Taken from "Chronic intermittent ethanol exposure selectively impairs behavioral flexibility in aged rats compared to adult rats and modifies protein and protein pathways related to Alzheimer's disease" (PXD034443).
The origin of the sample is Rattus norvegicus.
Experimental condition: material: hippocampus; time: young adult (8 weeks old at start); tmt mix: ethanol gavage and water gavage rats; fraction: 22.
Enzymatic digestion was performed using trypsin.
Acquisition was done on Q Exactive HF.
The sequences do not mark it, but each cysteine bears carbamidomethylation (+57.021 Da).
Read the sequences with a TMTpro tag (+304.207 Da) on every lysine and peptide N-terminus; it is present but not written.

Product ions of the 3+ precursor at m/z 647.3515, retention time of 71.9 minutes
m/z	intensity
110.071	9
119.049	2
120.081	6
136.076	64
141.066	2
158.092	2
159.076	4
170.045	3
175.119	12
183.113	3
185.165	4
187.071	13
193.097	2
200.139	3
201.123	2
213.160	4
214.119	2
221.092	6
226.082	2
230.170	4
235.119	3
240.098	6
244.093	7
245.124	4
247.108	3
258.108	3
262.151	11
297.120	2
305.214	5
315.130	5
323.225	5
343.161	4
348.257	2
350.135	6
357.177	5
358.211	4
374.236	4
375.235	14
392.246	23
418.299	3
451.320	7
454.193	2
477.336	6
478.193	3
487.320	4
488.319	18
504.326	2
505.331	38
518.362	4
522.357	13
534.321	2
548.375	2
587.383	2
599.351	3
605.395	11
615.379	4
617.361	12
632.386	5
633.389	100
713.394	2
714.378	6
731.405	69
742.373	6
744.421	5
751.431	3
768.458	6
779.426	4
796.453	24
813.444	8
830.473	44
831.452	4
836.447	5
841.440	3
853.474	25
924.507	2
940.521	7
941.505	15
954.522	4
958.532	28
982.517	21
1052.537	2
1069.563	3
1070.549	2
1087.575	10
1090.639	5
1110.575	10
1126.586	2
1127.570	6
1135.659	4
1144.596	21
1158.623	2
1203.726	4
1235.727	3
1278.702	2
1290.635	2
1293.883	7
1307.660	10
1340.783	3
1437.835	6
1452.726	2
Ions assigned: y1 +R (175.119), y2 +S (262.151), y3 +L (375.235), y4 +I (488.319), y5 +E (617.361), y6 +N (731.405), y7 +V (830.473), y8 +Q (958.532), y9 +E (1087.575), y10 +G (1144.596), y11 +Y (1307.660), b1 +S (392.246), b2 +L (505.331), b3 +Q (633.389), b4 +Y (796.453), b5 +G (853.474), b6 +E (982.517), b7 +Q (1110.575), b10 +VNE (1452.726), y1-NH3 (158.092), y2-NH3 (245.124), y3-NH3 (358.211), y5-H2O (599.351), y6-H2O (713.394), y6-NH3 (714.378), y7-NH3 (813.444), y8-H2O (940.521), y8-NH3 (941.505), y9-H2O (1069.563), y9-NH3 (1070.549), y10-H2O (1126.586), y10-NH3 (1127.570), y11-NH3 (1290.635), b2-H2O (487.320), b3-H2O (615.379), b4-NH3 (779.426), b5-NH3 (836.447), a2 (477.336), a3 (605.395), a4 (768.458), a6 (954.522), int. GE-CO (159.076), int. LS-H2O (183.113), int. GE (187.071), int. YG-CO (193.097), int. LS (201.123), int. VN (214.119), int. YG (221.092), int. NE-H2O (226.082), int. EQ-H2O (240.098), int. NE (244.093), int. EQ (258.108), int. GEQ-H2O (297.120), int. GEQ (315.130), int. VNE (343.161), int. YGE (350.135), int. EQV (357.177), int. QYGE (478.193), Y immonium (136.076), whole tag (305.214)
Suggested sequence: SLQYGEQVNEILSR
Assignment confidence: confident, 99%
Alternatives: -
Chemical formula: C78[13C]7H139N21[15N]2O28
Monoisotopic mass: 1939.0335 Da
Cleavages seen: 13 of 13
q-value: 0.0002
Protein: DnaJ heat shock protein family (Hsp40) member C13 (Dnajc13, A0A8I6AFJ7)
Location: 2177-2190
Residues the ladder does not order: none